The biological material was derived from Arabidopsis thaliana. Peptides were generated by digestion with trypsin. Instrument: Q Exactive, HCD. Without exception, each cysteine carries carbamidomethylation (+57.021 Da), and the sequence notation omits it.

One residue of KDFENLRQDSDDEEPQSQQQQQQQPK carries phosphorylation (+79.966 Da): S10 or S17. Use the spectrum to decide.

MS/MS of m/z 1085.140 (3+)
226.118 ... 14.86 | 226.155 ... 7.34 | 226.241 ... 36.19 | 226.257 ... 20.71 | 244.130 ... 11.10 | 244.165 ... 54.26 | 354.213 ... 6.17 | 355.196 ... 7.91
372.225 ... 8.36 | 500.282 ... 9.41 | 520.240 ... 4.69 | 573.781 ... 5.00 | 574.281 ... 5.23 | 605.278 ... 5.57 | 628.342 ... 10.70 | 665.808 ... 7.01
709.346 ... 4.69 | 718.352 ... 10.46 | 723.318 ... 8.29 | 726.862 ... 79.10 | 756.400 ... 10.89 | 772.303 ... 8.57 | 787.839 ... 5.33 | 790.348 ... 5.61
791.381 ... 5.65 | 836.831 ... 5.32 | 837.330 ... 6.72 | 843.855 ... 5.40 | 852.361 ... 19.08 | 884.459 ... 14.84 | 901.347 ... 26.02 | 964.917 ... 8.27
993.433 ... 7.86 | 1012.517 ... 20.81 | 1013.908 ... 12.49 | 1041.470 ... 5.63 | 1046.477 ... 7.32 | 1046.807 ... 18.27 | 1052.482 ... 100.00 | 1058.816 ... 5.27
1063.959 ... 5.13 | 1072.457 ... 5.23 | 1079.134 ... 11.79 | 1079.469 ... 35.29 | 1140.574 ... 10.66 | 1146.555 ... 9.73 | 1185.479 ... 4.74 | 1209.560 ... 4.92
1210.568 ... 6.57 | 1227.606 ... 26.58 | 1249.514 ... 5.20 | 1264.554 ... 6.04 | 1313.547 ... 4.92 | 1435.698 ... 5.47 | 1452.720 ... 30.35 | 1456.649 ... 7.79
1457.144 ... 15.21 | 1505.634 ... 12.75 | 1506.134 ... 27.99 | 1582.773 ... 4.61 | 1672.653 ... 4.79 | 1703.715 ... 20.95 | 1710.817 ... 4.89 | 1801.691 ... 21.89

A modification at S10 accounts for y(12)²⁺ at 726.862, y(10) at 1227.606 and y(12) at 1452.720, whereas one at S17 does not. The site of modification is S10; the peptide is KDFENLRQDS[Phospho]DDEEPQSQQQQQQQPK.

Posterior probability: 0.99
Fragment matches: 1052.482 parent-H3PO4³⁺, 726.862 y(12)²⁺, 244.165 y(2), 1079.469 parent-NH3³⁺, 1452.720 y(12), 1506.134 b(24)²⁺+i, 1227.606 y(10), 901.347 b(14)²⁺, 1801.691 b(14), 1703.715 b(14)-H3PO4, 1012.517 y(8), 852.361 b(14)-H3PO4²⁺, 1457.144 b(24)-H3PO4²⁺+i, 226.118 b(2)-H2O, 884.459 y(7), 1505.634 b(24)²⁺, 1013.908 b(16)²⁺, 1079.134 parent-H2O³⁺, 244.130 b(2), 756.400 y(6), 628.342 y(5), 1140.574 y(9), 718.352 y(12)-NH3²⁺, 1146.555 b(9), 500.282 y(4), 772.303 b(12)²⁺, 372.225 y(3), 723.318 b(12)-H3PO4²⁺, 964.917 b(16)-H3PO4²⁺, 355.196 y(3)-NH3, 1456.649 b(24)-H3PO4²⁺, 226.155 y(2)-H2O, 665.808 b(11)-H3PO4²⁺, 837.330 b(13)²⁺+i, 354.213 y(3)-H2O, 1264.554 b(21)-H3PO4²⁺, 791.381 y(13)²⁺, 1435.698 y(12)-NH3, 787.839 b(13)-H3PO4²⁺, 836.831 b(13)²⁺, 1072.457 b(18)-H3PO4²⁺, 574.281 b(9)²⁺+i, 1249.514 b(20)²⁺, 573.781 b(9)²⁺, 1313.547 b(10), 1710.817 y(14), 1672.653 b(13), 1185.479 b(19)²⁺, 520.240 b(4)